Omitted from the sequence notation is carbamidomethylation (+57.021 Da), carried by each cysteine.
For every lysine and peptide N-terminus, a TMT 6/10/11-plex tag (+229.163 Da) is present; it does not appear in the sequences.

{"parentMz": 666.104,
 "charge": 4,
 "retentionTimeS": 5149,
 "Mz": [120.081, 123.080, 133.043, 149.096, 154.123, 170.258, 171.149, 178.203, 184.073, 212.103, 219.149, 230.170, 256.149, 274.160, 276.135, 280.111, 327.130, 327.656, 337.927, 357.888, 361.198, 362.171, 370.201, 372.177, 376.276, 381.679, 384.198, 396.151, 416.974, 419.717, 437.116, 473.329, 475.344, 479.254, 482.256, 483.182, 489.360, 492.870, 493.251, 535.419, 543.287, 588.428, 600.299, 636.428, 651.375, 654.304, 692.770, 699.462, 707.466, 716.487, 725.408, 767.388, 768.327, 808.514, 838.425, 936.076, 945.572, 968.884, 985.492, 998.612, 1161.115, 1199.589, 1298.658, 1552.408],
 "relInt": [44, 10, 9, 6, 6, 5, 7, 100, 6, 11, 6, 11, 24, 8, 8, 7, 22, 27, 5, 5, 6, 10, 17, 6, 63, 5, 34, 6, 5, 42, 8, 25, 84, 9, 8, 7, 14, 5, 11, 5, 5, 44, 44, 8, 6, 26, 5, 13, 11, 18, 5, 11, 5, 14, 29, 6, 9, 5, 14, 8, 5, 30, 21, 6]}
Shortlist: {"DHGDLAFVDVPNDSSFQIVK": "99%"}
Monoisotopic mass: 2660.3852 Da
Protein: Arginase-1 (Arg1, Q61176)
Order taken from the database: D1-H2, G3-D4, V8-D9, P11-F16
Peak identities: y_1 (376.276), y_2 (475.344), y_3 (588.428), y_4 (716.487), b_2 (482.256), b_4 (654.304), b_4++ (327.656), b_5 (767.388), b_5++ (384.198), b_6 (838.425), b_6++ (419.717), b_7 (985.492), b_7++ (493.251), b_9 (1199.589), b_9++ (600.299), b_10 (1298.658), y_4-NH3 (699.462), int(PN) (212.103), int(FQ) (276.135), int(PND) (327.130), int(FVD) (362.171), imm(F) (120.081), cleaved tag (230.170)

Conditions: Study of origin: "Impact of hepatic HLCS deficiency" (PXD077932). The analysed material came from Mus musculus. Conditions of this sample: run type: fraction series; material: liver; genotype: Hlcs floxed; time: 24 h fasted; tmt mix: eGFP-injected control and iCre-injected Hlcs liver knockout; fraction: 13. Protein digestion was performed with trypsin. These are HCD spectra acquired on Orbitrap Fusion Lumos.